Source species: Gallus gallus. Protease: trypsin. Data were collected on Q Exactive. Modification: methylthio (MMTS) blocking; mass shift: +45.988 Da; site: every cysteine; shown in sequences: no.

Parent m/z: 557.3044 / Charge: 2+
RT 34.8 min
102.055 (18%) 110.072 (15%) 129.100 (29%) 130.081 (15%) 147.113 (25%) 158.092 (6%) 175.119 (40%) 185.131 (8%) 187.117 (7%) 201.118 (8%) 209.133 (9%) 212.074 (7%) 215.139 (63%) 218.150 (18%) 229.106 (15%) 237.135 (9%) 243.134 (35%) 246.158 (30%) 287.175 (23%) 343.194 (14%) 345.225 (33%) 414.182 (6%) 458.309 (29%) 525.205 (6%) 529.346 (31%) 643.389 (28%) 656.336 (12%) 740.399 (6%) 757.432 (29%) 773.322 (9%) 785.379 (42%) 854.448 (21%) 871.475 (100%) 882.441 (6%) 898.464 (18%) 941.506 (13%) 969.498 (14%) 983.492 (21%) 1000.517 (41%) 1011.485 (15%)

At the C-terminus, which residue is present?
R = arginine.

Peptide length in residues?
Its length is 10 residues.

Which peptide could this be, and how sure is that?
IENNNALVAR [secure]

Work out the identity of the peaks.
m/z 175.12: y1
m/z 246.16: y2
m/z 345.23: y3
m/z 458.31: y4
m/z 529.35: y5
m/z 643.39: y6
m/z 757.43: y7
m/z 871.48: y8
m/z 1000.52: y9
m/z 243.13: b2
m/z 158.09: y1-NH3
m/z 740.40: y7-NH3
m/z 854.45: y8-NH3
m/z 983.49: y9-NH3
m/z 215.14: a2
m/z 102.06: E immonium

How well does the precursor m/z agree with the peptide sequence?
The error is +0.4 ppm, given a calculated m/z of 557.3042.

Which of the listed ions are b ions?
b2.

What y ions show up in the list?
y1, y2, y3, y4, y5, y6, y7, y8 and y9.

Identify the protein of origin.
Complement C3 (A0A8V0X8L8), residues 1497 to 1506 (not unique: other genes encoding it, 5).